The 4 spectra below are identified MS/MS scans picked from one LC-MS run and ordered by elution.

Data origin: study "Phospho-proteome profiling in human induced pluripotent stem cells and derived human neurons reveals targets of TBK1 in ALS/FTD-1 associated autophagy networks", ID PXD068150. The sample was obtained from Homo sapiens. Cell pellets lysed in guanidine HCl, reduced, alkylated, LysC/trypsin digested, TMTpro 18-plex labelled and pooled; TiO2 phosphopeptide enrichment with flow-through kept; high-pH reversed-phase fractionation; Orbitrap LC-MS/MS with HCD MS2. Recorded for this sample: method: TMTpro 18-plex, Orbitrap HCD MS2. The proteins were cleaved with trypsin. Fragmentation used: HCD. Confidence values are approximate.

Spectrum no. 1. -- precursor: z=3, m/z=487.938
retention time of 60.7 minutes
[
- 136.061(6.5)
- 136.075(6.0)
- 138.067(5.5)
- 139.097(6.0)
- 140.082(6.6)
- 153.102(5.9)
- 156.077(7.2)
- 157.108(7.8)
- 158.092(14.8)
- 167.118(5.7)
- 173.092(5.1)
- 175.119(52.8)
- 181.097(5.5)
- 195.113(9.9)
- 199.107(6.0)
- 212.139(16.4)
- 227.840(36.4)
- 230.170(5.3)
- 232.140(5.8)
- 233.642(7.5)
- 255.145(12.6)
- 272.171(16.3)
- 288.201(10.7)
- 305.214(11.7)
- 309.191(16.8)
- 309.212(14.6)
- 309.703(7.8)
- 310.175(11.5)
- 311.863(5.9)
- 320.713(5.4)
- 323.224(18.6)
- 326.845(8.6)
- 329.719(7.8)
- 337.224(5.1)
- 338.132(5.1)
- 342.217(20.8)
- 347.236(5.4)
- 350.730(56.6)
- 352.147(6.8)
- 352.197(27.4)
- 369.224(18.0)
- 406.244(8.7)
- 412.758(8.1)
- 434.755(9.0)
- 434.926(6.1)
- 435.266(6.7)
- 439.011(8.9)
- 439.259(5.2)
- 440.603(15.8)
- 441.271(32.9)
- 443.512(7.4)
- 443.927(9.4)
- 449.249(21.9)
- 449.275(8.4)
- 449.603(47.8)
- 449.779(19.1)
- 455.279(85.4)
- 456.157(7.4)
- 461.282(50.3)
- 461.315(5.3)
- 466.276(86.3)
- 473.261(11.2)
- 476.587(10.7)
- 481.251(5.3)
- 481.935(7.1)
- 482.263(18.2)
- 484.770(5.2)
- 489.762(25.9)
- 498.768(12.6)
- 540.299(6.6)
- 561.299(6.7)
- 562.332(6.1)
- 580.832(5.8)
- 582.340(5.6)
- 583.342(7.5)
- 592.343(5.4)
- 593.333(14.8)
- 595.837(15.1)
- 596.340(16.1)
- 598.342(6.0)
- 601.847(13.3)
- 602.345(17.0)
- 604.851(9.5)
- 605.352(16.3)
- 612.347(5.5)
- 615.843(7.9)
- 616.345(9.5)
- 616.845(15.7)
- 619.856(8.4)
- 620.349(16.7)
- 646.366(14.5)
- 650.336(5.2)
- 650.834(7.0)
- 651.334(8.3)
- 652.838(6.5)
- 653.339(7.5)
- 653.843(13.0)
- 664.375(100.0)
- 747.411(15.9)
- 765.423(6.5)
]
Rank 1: (+304.21)-RRT(+79.97)PTPPPR
ID confidence: 98%
Bond coverage: 7 of 8
Source protein: Serine/arginine repetitive matrix protein 1 (SRRM1, Q8IYB3)
Position in protein: 570-578
Observed mass: 1460.792 Da
Identified fragments:
- y6, 664.375
- y4, 466.276
- precursor-H3PO4+++, 455.279
- b3-H3PO4++, 350.730
- y1, 175.119
- y3-NH3, 352.197
- b5-H2O++, 489.762
- y4-NH3, 449.249
- b5-H3PO4++, 449.779
- precursor-NH3+++, 482.263
- y3, 369.224
- y2, 272.171
- y7-H3PO4, 747.411
- y1-NH3, 158.092
- b2++, 309.212
- y6-H2O, 646.366
- y2-NH3, 255.145
- b5++, 498.768
- tag ion, 305.214
- int(PP), 195.113
- y1-H2O, 157.108
- y4++, 233.642
- precursor-H2O+++, 481.935
- int(PT), 199.107
- int(PP-CO), 167.118
- int(PT-H2O), 181.097
- b1, 461.315

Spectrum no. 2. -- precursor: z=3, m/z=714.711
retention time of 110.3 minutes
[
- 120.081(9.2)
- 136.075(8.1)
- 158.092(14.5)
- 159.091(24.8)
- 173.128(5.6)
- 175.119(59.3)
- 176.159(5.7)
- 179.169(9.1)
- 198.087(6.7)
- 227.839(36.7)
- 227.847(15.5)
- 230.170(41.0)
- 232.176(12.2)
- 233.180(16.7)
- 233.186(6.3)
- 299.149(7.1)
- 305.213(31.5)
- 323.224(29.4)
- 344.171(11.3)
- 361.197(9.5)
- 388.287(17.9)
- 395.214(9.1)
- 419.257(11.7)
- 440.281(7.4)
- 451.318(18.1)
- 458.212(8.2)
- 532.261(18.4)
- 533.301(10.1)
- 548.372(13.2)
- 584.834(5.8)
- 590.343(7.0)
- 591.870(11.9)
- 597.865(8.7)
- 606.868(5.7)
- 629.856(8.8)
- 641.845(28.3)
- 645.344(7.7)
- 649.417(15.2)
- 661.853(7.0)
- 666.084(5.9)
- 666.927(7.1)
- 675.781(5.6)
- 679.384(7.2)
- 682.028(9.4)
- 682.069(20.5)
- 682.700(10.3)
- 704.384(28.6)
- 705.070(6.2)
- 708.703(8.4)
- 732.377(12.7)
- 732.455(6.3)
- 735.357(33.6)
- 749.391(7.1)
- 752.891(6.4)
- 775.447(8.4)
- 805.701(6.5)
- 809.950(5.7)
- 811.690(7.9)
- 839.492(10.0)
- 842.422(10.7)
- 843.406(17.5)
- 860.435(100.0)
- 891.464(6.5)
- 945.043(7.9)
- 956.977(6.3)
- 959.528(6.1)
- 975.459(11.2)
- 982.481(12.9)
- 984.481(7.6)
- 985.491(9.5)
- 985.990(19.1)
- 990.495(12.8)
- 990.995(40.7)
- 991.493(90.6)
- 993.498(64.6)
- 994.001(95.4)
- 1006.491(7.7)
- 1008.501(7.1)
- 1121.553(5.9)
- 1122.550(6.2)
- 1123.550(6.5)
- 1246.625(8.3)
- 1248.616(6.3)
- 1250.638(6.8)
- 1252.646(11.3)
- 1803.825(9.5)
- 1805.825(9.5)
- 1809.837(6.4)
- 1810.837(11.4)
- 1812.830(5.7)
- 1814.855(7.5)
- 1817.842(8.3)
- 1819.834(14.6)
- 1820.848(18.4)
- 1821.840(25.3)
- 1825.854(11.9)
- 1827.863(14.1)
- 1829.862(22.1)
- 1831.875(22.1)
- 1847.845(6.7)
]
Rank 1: (+304.21)-NNSDK(+304.21)DQSLGNWR
ID confidence: 99%
Bond coverage: 10 of 12
Source protein: Lamin-B2 (LMNB2, Q03252)
Position in protein: 490-502
Observed mass: 2141.111 Da
Identified fragments:
- y7, 860.435
- y1, 175.119
- b4, 735.357
- tag ion, 305.213
- y9++, 704.384
- b6++, 641.845
- W immonium, 159.091
- y4, 532.261
- y7-NH3, 843.406
- y1-NH3, 158.092
- y6, 732.377
- b1, 419.257
- y2-NH3, 344.171
- y8, 975.459
- y7-H2O, 842.422
- b2, 533.301
- y2, 361.197
- precursor-H2O+++, 708.703
- y3-NH3, 458.212
- y5, 645.344
- b8++, 749.391
- b11++, 891.464
- y10-H2O++, 752.891

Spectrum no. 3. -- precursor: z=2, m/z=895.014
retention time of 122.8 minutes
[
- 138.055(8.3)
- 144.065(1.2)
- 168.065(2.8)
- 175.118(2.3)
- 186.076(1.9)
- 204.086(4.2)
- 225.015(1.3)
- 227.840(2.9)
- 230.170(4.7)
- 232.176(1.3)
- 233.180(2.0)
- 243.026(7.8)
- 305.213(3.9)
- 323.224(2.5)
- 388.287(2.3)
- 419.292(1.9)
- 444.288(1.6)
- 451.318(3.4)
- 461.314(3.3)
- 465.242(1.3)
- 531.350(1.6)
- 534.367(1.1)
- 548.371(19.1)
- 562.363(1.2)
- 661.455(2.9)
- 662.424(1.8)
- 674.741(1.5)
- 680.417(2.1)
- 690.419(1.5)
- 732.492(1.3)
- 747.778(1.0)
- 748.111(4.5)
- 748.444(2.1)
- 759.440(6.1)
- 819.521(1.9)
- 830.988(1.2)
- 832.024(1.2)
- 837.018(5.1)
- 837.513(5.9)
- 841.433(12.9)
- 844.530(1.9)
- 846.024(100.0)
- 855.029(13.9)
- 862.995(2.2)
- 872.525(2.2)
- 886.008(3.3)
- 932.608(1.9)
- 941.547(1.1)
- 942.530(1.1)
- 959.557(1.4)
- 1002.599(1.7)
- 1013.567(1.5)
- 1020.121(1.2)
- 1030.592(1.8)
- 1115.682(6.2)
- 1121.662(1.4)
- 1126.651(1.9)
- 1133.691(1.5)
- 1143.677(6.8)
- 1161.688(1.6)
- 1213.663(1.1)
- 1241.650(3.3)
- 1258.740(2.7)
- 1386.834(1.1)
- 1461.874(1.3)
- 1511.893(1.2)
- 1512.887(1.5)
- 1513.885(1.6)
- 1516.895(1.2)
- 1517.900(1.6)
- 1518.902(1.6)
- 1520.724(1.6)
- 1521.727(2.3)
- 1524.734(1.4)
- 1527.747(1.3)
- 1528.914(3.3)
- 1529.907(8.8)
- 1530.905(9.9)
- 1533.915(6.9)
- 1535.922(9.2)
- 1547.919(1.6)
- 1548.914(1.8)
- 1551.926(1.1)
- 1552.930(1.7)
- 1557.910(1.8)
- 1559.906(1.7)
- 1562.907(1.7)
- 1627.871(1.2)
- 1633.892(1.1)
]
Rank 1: (+304.21)-RTQS(+79.97)LSALPK(+304.21)
ID confidence: 99%
Bond coverage: 9 of 9
Source protein: Protein capicua homolog (CIC, Q96RK0)
Position in protein: 1079-1088
Observed mass: 1788.013 Da
Identified fragments:
- precursor-H3PO4++, 846.024
- y2, 548.371
- b8-H3PO4, 1143.677
- b4-H3PO4, 759.440
- tag ion, 305.213
- y1, 451.318
- b8, 1241.650
- b1, 461.314
- precursor-H2O++, 886.008
- y3, 661.455
- b5-H3PO4, 872.525
- y5, 819.521
- y6, 932.608
- b7-H3PO4, 1030.592
- a3, 662.424
- y2-NH3, 531.350
- b3, 690.419
- b6-H3PO4, 959.557
- y4, 732.492
- b2, 562.363
- a2, 534.367
- a8, 1213.663

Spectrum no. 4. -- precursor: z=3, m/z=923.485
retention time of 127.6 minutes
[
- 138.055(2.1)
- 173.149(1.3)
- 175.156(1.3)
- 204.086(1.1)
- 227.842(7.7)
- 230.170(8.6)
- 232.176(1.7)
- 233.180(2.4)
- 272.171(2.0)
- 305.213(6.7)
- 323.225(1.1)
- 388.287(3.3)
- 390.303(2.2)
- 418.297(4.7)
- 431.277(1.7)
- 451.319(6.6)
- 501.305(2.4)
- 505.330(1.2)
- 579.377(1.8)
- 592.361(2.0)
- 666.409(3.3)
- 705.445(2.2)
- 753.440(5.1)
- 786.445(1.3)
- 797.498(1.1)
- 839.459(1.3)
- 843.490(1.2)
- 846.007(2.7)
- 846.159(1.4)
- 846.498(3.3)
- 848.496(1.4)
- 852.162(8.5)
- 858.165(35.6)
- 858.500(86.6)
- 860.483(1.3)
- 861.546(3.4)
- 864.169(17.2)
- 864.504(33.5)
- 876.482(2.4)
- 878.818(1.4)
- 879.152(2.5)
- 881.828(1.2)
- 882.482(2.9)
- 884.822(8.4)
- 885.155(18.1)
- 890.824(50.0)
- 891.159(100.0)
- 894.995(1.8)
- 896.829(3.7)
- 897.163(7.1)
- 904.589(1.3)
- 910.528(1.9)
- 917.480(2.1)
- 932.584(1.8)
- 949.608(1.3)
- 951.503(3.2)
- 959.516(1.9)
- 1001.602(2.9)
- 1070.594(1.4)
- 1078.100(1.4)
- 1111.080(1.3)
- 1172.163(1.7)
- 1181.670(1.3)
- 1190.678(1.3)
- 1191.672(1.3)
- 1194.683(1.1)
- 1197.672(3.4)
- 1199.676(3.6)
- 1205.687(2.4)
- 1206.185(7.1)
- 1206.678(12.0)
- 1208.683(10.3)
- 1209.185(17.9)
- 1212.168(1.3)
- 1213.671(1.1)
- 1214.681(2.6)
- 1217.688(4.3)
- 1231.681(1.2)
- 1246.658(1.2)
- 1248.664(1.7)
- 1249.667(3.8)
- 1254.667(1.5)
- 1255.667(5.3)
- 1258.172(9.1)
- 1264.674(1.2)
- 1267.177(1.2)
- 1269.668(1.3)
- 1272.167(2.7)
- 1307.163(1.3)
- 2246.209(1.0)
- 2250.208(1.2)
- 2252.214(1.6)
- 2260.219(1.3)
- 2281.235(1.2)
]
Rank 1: (+304.21)-LSSLRAS(+79.97)TSK(+304.21)S(+79.97)ESSQK(+304.21)
ID confidence: 85%
Not ruled out: (+304.21)-LSSLRAS(+79.97)TS(+79.97)K(+304.21)SESSQK(+304.21) (confidence 10%)
Positional isomers that this scan does not fully resolve.
Bond coverage: 12 of 15
Source protein: Small ribosomal subunit protein eS6 (RPS6, P62753)
Position in protein: 234-249
Observed mass: 2767.433 Da
Identified fragments (first sequence):
- precursor-H3PO4+++ iso1, 891.159
- precursor-H3PO4+++, 890.824
- tag ion, 305.213
- y1, 451.319
- y4, 753.440
- b1, 418.297
- b5, 861.546
- y3, 666.409
- y6-H3PO4, 951.503
- b7-H3PO4, 1001.602
- y5, 882.482
- b7-H3PO4++, 501.305
- a1, 390.303
- b4, 705.445
- precursor-H2O+++, 917.480
- b3, 592.361
- b12-H3PO4++, 959.516
- b6, 932.584
- y2, 579.377
- b11-H3PO4++, 894.995
- b5++, 431.277
- b10++, 860.483
- y9-H3PO4++, 786.445
- a6, 904.589
- b2, 505.330